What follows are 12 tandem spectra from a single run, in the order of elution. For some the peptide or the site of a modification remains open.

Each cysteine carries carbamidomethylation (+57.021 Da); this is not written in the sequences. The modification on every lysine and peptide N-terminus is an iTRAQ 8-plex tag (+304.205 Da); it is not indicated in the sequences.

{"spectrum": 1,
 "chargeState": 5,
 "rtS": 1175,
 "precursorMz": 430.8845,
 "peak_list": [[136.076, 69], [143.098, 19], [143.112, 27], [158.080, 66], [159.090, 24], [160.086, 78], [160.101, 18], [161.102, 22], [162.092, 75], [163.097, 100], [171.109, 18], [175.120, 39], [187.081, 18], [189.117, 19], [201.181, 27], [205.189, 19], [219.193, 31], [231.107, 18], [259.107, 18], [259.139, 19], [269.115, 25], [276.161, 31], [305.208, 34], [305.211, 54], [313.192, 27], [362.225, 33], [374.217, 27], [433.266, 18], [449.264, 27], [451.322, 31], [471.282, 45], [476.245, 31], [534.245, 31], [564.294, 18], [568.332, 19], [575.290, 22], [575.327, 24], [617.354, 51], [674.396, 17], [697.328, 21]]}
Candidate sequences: unknown

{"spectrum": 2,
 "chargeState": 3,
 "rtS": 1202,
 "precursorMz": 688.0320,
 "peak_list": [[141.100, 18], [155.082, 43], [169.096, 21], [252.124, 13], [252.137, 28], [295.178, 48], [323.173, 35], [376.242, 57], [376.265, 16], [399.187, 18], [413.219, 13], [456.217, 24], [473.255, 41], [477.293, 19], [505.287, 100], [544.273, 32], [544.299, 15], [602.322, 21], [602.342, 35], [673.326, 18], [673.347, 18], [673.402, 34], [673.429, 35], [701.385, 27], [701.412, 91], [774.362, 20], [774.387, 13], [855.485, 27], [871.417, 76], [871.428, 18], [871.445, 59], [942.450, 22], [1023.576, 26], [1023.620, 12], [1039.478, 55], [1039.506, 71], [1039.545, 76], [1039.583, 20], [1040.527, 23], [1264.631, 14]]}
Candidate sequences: no peptide assigned

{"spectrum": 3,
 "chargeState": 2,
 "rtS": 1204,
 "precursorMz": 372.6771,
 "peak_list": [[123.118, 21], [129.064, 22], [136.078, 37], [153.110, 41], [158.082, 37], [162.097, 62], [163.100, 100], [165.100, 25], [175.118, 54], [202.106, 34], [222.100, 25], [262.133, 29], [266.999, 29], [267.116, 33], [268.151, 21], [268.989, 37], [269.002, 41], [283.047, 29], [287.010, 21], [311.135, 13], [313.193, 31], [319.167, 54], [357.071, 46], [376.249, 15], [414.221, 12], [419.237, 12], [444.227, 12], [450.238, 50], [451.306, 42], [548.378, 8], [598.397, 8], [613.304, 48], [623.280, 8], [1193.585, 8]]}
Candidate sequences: none found

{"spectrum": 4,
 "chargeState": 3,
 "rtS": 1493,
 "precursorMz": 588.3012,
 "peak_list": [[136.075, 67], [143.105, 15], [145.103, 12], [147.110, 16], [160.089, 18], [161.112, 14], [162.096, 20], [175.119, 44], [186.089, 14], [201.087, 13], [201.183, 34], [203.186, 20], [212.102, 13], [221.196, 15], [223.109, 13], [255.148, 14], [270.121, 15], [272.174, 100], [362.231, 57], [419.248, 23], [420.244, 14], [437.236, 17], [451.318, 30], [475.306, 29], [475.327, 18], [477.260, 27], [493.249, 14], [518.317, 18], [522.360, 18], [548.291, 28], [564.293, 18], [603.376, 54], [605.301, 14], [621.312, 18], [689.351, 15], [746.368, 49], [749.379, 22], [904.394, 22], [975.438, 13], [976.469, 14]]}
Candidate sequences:
1. GLQVSNNGPCLGSR 45%
2. something unlisted 55%
Labelled peaks:
160.089  y3++
175.119  y1
362.231  b1
475.327  b2
603.376  b3
689.351  y6
746.368  y7

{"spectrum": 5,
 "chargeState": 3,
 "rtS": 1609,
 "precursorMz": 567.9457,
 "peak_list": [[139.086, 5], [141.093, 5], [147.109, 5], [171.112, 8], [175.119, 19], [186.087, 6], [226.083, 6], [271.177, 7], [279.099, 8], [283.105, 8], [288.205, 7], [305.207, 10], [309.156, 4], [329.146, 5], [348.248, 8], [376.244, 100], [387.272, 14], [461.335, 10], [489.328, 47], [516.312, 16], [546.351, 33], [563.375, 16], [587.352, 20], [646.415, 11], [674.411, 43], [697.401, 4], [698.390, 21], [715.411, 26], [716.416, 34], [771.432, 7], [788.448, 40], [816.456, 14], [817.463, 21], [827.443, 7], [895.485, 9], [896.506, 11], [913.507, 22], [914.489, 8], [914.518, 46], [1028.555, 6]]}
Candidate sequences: none found

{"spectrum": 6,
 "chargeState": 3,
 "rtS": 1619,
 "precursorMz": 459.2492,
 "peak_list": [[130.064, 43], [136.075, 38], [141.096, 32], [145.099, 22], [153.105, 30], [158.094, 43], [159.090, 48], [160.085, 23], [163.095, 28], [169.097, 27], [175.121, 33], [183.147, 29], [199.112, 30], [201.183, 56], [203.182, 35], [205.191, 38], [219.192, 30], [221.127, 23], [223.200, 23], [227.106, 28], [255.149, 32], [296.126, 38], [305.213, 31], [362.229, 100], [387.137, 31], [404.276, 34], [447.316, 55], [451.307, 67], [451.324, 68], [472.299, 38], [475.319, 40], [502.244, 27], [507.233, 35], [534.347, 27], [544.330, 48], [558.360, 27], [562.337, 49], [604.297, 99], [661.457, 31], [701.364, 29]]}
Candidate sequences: unassigned

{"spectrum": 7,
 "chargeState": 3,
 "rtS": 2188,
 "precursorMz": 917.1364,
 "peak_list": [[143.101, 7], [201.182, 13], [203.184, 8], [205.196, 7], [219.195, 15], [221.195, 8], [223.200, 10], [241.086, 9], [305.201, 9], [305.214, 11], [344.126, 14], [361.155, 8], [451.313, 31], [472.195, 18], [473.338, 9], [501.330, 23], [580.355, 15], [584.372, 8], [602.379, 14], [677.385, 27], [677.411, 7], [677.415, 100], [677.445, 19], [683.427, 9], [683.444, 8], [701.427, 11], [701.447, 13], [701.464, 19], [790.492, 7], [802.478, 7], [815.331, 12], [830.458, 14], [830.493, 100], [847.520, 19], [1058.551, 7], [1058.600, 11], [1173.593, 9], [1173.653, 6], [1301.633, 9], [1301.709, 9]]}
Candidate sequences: not identified

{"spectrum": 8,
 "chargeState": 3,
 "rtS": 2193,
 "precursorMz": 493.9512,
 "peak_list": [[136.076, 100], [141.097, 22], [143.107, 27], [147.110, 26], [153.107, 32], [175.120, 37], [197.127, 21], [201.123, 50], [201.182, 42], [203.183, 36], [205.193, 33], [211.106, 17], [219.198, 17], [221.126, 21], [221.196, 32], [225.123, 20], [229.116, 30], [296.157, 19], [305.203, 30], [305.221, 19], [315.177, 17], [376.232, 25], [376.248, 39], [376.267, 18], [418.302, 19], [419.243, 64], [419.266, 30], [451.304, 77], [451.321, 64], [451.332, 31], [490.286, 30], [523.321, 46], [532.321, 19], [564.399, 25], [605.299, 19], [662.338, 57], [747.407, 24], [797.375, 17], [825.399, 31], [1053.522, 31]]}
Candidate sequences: not identified

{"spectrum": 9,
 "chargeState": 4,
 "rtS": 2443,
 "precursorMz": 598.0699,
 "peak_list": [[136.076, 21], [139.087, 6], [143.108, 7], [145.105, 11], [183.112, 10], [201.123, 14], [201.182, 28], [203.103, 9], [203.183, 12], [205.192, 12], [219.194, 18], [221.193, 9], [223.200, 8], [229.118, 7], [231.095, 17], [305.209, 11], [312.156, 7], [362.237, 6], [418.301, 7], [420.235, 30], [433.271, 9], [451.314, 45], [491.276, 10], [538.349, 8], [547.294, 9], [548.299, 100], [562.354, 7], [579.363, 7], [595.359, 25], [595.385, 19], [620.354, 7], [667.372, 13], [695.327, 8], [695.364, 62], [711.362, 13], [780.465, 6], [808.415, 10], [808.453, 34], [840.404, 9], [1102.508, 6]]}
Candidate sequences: no reliable match

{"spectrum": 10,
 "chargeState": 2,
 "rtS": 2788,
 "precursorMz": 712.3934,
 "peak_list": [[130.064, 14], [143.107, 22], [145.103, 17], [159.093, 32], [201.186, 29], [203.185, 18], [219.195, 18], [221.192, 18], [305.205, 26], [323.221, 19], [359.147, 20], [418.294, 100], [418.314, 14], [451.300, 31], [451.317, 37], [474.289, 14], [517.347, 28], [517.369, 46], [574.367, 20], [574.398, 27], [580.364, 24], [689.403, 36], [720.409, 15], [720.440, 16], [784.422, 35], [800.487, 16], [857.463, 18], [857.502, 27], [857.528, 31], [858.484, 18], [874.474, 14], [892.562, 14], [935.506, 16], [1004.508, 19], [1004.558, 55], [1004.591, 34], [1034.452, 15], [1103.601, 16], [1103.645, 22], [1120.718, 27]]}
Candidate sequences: no confident match

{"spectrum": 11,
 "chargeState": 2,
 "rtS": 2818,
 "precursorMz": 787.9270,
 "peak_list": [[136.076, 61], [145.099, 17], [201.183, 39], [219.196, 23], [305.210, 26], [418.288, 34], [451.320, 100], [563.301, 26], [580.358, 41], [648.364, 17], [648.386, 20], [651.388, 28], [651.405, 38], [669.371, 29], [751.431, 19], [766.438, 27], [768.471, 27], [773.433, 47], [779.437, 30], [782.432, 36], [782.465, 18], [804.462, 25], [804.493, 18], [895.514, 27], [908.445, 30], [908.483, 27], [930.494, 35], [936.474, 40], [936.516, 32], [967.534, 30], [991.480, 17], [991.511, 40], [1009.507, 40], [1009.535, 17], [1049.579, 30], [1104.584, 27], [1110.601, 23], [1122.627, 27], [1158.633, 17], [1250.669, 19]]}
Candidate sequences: unknown

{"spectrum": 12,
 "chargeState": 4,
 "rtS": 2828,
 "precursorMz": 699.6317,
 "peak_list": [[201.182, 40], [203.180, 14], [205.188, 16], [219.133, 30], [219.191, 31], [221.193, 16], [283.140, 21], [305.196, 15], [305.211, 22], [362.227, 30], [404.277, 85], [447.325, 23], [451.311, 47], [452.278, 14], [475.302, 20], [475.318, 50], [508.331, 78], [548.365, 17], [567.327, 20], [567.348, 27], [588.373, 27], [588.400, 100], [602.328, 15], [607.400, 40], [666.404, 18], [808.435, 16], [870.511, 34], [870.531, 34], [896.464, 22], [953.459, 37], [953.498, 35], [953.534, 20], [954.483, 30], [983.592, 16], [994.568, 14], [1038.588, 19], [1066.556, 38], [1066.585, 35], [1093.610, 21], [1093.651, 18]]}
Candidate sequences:
1. GIIPANLFLQDDDDDELVGK 85%
2. something unlisted 15%
Labelled peaks:
283.140  internal PAN
305.211  tag ion
362.227  b1
447.325  a2
451.311  y1
475.318  b2
508.331  y2
588.400  b3
607.400  y3
870.531  b6
954.483  y14-H2O++
983.592  b7

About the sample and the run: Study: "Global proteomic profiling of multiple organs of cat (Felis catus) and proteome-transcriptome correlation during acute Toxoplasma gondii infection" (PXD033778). The material is from Felis catus. Proteins were subjected to digestion with trypsin. Note that the instrument was TripleTOF 5600.